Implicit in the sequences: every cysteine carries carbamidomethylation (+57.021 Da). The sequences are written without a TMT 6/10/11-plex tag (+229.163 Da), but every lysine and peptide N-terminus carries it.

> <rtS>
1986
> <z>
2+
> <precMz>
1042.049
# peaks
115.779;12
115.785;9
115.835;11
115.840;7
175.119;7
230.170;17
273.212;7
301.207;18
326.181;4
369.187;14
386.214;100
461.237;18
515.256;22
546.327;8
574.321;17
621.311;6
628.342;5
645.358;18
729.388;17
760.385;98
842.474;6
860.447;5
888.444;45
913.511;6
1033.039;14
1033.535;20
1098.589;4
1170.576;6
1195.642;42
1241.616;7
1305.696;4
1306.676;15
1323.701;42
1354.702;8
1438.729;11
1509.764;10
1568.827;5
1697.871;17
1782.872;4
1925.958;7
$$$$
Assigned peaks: [(175.119, "y1+"), (230.170, "intact tag"), (273.212, "a1+"), (301.207, "b1+"), (369.187, "y4-NH3+"), (386.214, "y4+"), (461.237, "b2+"), (515.256, "y5+"), (546.327, "a3+"), (574.321, "b3+"), (628.342, "y6+"), (645.358, "b4+"), (729.388, "y7+"), (760.385, "b5+"), (842.474, "y8+"), (860.447, "a6+"), (888.444, "b6+"), (913.511, "y9+"), (1033.039, "precursor-H2O++"), (1033.535, "precursor-NH3++"), (1098.589, "y11+"), (1170.576, "b9+"), (1195.642, "y12+"), (1241.616, "b10+"), (1305.696, "y13-H2O+"), (1306.676, "y13-NH3+"), (1323.701, "y13+"), (1354.702, "b11+"), (1438.729, "y14+"), (1509.764, "y15+"), (1568.827, "b13+"), (1697.871, "b14+"), (1782.872, "y17+")]
Likeliest peptide: ACLADQPGQAITIEPGGR (confidence 0.99)
Monoisotopic mass: 2082.0731 Da
Intensity explained: 92%
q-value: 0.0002
Precursor neutral mass: 2082.083 Da
Residues the ladder does not order: G8-Q9, P15-G17

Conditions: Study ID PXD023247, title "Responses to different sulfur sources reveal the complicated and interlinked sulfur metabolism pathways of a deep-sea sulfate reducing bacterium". Organism: Oceanidesulfovibrio marinus. Recorded for this sample: run type: fraction series; strain: CS1; material: cells. Digestion: trypsin. For these measurements the instrument was Q Exactive Plus and fragmentation was done by HCD.